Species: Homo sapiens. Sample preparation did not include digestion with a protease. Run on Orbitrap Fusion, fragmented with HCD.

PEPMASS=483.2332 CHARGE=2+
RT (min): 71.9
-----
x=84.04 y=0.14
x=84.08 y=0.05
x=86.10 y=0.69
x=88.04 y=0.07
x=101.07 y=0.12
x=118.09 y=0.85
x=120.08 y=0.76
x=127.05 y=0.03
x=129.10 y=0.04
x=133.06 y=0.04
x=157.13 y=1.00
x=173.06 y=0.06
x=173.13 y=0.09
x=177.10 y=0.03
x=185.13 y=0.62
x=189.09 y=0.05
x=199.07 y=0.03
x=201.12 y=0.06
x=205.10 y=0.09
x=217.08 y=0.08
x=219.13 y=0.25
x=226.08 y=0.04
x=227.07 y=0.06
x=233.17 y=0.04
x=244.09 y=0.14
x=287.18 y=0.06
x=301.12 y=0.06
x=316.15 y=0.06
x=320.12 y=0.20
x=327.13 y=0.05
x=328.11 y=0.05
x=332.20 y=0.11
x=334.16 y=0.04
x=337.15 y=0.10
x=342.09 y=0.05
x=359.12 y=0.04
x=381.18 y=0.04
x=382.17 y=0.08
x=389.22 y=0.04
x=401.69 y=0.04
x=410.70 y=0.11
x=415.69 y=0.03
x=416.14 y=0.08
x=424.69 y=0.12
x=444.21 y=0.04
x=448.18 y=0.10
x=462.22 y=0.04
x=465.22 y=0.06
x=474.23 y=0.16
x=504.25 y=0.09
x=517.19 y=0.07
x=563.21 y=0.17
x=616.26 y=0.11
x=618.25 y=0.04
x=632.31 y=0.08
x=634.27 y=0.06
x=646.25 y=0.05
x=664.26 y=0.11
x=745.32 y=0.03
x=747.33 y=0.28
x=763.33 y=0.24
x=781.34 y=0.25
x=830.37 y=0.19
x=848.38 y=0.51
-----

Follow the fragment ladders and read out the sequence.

Precursor (2+) at m/z 483.2332: neutral mass 964.452 Da.

y ladder as read from the C-terminus, with water plus a proton (19.018) as the base:
y1 118.09: +99.07 = V
y2 219.13: +101.04 = T
y3 334.16: +115.03 = D
y4 462.22: +128.06 = Q
y6 634.27: +172.05 = possibly D + G (order not shown)
y7 781.34: +147.07 = F
Going from the last y ion to the whole peptide (MH+): 184.12 = possibly A + L/I (order not shown)

b ladder from the N-terminus, baseline proton = 1.007:
b2 185.13: +184.12 = possibly A + L/I (order not shown)
b3 332.20: +147.07 = F
b4 389.22: +57.02 = G
b5 504.25: +115.03 = D
b6 632.31: +128.06 = Q
b7 747.33: +115.02 = D
b8 848.38: +101.05 = T
Final b -> MH+ less water: 99.07 = V

From these steps alone: (184.12 Da)FGDQDTV.

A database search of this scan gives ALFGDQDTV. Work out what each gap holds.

AL accounts for the 184.12 gap (calc. 184.121).
Whole peptide: calculated 964.450 Da, measured 964.452.

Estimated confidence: very high, 99%
Assigned peaks: 157.13 [a2]; 118.09 [y1]; 120.08 [imm. F]; 86.10 [imm. L/I]; 185.13 [b2]; 848.38 [b8]; 747.33 [b7]; 219.13 [y2]; 781.34 [y7]; 763.33 [y7-18]; 320.12 [int FGD]; 830.37 [b8-18]; 474.23 [precursor-18^2+]; 244.09 [int DQ]; 84.04 [imm. Q-17]; 101.07 [imm. Q]; 332.20 [b3]; 616.26 [y6-18]; 448.18 [int FGDQ]; 504.25 [b5]; 205.10 [int FG]; 632.31 [b6]; 416.14 [int GDQD]; 217.08 [int DT]; 88.04 [imm. D]; 173.06 [int GD]; 201.12 [y2-18]; 316.15 [y3-18]; 301.12 [int GDQ]; 634.27 [y6]; 189.09 [int DT-28]; 359.12 [int DQD]; 444.21 [y4-18]; 462.22 [y4]; 389.22 [b4]; 334.16 [y3]; 199.07 [int DT-18]; 177.10 [int FG-28]